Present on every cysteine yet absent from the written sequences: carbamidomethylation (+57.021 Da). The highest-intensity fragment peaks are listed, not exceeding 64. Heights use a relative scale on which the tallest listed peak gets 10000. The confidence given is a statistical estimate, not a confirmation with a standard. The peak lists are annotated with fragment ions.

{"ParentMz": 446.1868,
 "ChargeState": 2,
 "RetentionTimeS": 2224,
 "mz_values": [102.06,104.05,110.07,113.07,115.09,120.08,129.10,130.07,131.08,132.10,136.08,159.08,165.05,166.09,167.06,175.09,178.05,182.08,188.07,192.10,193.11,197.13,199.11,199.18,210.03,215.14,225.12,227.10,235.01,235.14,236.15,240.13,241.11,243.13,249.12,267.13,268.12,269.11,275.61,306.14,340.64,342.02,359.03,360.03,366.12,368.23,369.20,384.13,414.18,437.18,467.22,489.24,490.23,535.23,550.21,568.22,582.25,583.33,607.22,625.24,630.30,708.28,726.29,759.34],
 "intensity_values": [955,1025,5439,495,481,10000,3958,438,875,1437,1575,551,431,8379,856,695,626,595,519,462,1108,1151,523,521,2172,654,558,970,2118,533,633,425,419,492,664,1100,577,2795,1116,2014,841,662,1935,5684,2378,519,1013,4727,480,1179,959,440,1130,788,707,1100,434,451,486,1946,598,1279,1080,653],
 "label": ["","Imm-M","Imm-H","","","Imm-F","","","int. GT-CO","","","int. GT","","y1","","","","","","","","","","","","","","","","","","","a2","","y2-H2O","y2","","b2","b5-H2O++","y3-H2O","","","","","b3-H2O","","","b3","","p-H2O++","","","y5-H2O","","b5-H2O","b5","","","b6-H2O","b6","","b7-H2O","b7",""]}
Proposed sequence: HMDPSGTF
Conf.: 99%
Modified residues: none
Calculated monoisotopic mass: 890.3593 Da
Error: -0.2 ppm
Matched intensity: 55%
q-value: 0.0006
Source protein: Proteasome subunit alpha type-5 (PSMA5, P28066)
Location: 155-162
Organism: Homo sapiens
Neutral mass: 890.359 Da
Residues whose order the peaks leave open: H1-M2, P4-S5

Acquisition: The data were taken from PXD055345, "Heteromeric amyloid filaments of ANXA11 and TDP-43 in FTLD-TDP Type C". Organism: Homo sapiens. Experimental condition: material: prefrontal cortex, sarkosyl-insoluble filament extract; clinical group: FTLD-TDP type C; extract: sarkosyl-insoluble, chymotrypsin digest; fraction: 1. Cleaved with chymotrypsin. For these measurements the instrument was Q Exactive Plus and fragmentation was done by HCD.